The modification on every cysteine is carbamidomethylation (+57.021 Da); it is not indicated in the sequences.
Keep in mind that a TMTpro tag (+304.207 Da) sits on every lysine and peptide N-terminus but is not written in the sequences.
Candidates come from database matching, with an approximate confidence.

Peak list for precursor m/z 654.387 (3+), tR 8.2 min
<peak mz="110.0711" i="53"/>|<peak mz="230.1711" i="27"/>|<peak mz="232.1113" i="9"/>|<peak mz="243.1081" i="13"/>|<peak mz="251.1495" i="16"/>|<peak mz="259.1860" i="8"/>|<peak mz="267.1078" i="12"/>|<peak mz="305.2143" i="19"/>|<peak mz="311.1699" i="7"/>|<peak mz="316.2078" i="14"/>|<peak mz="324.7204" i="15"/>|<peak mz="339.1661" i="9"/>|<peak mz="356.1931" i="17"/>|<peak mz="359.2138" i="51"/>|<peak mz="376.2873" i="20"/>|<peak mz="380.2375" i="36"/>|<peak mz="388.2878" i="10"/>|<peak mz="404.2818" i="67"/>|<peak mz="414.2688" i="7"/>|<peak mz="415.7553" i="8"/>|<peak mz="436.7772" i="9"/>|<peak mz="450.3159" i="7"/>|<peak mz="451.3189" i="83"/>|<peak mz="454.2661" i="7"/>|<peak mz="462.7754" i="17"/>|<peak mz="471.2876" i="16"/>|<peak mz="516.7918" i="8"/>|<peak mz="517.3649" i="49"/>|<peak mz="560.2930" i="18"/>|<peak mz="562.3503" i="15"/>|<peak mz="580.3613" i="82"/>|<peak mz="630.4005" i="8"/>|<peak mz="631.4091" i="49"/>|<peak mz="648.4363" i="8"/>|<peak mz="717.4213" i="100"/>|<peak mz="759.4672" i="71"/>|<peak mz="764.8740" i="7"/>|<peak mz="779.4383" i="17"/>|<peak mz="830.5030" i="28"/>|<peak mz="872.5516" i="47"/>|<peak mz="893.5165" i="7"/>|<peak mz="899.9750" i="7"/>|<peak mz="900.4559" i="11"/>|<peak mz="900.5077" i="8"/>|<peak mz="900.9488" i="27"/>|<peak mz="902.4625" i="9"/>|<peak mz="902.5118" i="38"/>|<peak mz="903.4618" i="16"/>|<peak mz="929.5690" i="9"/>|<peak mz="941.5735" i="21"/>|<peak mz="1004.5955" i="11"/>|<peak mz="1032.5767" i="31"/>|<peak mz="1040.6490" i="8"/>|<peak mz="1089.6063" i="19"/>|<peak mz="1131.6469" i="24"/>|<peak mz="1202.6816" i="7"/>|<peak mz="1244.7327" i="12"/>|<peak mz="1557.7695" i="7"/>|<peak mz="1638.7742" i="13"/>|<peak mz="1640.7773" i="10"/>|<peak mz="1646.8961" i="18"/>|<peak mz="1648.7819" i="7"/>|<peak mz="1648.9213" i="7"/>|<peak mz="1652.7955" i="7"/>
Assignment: VLNQLCVLHEK, probability 0.99
Modifications: only the fixed ones | Chemical formula: C75[13C]14H151N19[15N]4O23S | Explained intensity: 66% | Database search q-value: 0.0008 | Protein: Albumin (ALB, P02768) | Position in protein: 480-490 | Taxon: Homo sapiens | Neutral mass: 1960.139 Da | Peptide ends: one end was not made by the enzyme | Residues whose order the peaks leave open: none
Ions assigned:
* 110.0711 = imm. H
* 243.1081 = int(NQ)
* 251.1495 = int(LH)
* 267.1078 = int(HE)
* 305.2143 = intact tag
* 356.1931 = int(LNQ)
* 359.2138 = y3++
* 376.2873 = a1
* 404.2818 = b1
* 415.7553 = y4++
* 451.3189 = y1
* 517.3649 = b2
* 562.3503 = y2-H2O
* 580.3613 = y2
* 631.4091 = b3
* 717.4213 = y3
* 759.4672 = b4
* 779.4383 = y10++
* 830.5030 = y4
* 872.5516 = b5
* 929.5690 = y5
* 1032.5767 = b6
* 1089.6063 = y6
* 1131.6469 = b7
* 1202.6816 = y7
* 1244.7327 = b8

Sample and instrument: The sample material stems from Homo sapiens. Urea lysis, LysC/trypsin digestion, HLB desalting, TMT labelling with a pooled internal standard per batch, high-pH reversed-phase offline fractionation, nano C18 180-min gradient, data-dependent HCD MS/MS on Orbitrap Astral. Conditions of this sample: run type: fraction series; material: spinal cord tissue; extract: high-pH reversed-phase peptide fraction; fraction: 23. Proteins were digested with trypsin. Instrument used: Orbitrap Astral. Fragmentation used: HCD.